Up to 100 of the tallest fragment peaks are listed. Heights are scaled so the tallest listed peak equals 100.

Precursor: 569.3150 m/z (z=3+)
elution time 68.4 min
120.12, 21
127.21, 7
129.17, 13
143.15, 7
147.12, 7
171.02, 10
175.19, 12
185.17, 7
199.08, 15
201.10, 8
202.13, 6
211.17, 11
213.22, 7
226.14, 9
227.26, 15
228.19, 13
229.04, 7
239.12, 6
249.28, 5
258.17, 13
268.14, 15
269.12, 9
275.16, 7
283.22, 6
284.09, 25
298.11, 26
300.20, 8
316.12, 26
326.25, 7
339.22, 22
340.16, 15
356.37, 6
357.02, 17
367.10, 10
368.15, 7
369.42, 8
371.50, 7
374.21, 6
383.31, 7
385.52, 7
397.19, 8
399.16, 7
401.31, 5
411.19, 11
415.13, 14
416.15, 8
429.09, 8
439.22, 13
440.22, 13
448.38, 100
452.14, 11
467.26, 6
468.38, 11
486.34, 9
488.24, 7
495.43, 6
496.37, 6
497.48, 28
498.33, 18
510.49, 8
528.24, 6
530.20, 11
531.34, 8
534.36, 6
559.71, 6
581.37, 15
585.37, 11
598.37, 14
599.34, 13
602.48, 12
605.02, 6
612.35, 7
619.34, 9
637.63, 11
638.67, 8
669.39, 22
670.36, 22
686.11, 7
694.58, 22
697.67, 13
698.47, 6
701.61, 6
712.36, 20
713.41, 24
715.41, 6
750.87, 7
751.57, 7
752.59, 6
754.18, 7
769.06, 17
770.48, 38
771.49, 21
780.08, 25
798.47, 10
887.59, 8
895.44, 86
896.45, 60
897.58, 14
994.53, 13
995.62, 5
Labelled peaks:
a2 143.15
b2 171.02
y1 175.19
b3 284.09
y3 383.31
y9++ 448.38
b6-H2O or y6-NH3 581.37
y6 598.37
y7 669.39
b7 or y14++ 712.36
y8 798.47
y9 895.44
y9 isotope 896.45
y10 994.53
y10 isotope 995.62
Candidate: LGIIDSIVPEATGGAHR
Match confidence: 0.99
Not ruled out: none close
Elemental formula: C74H124N22O24 | Calculated mass: 1704.9159 Da | Mass error: +4.3 ppm | Cleavages seen: 9 of 16 | Taxon: Methylorubrum extorquens | Stretches of unproven order: L1-G2, I4-I7, T12-G14, A15-H16

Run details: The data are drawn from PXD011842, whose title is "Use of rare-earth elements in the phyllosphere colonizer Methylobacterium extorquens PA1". The biological material was derived from Methylorubrum extorquens PA1. Conditions of this sample: strain: PA1; material: bacterial cells. The sample was digested using trypsin. Tandem mass spectra were obtained on Orbitrap Fusion by means of HCD fragmentation. Fragments were measured at unit resolution, so match them within 0.5 m/z.